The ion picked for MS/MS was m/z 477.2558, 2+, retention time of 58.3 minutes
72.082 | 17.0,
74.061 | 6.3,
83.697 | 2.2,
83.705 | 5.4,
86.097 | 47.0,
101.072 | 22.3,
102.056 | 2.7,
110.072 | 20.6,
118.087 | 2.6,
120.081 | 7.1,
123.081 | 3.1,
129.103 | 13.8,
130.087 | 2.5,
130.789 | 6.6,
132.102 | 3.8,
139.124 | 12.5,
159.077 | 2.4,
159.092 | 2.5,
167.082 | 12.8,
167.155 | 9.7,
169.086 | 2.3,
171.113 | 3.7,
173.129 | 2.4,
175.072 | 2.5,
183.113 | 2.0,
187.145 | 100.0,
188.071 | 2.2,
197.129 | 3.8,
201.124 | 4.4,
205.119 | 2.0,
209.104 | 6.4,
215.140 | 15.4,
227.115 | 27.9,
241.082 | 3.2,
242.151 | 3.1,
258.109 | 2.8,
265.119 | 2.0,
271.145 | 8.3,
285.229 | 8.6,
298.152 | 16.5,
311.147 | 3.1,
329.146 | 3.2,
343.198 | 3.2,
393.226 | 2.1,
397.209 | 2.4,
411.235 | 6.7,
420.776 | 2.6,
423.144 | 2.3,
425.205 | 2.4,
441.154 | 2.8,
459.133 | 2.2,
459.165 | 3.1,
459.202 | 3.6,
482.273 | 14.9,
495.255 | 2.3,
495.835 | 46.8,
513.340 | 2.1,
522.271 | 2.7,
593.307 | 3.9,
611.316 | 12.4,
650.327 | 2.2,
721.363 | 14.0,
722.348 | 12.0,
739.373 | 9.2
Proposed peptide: TLQEALAHA (prob. 99%)
Modifications: none; Monoisotopic mass: 952.4978 Da; Mass error: -0.8 ppm; Cleavages seen: 6 of 8; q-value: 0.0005; From protein: Nuclear mitotic apparatus protein 1 (NUMA1, Q14980); Residues: 1047-1055; Residues the ladder does not order: T1-L2, H8-A9
Marked peaks: 187.145 a2 | 86.097 immonium L/I | 227.115 y2 | 101.072 immonium Q | 110.072 immonium H | 298.152 y3 | 215.140 b2 | 482.273 y5 | 721.363 y7-H2O | 611.316 y6 | 722.348 y7-NH3 | 739.373 y7 | 411.235 y4 | 209.104 y2-H2O | 74.061 a1 | 593.307 y6-H2O | 197.129 b2-H2O | 329.146 int QEA | 343.198 b3 | 242.151 int LQ | 258.109 int QE | 102.056 immonium E | 393.226 y4-H2O

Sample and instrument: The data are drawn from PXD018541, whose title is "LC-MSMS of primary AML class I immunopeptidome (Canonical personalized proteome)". Taxonomy: Homo sapiens. The study sought tumor-specific antigens for an anti-leukemia vaccine by deep profiling of MHC class I-presented peptides from primary acute myeloid leukemia samples of 19 patients. Immunopeptidomes were searched against personalized canonical proteomes derived from each patient's RNA sequencing. One patient sample was expanded as a xenograft tumor in immunodeficient mice. Enzyme: none (no digestion step). MS instrument: Q Exactive HF.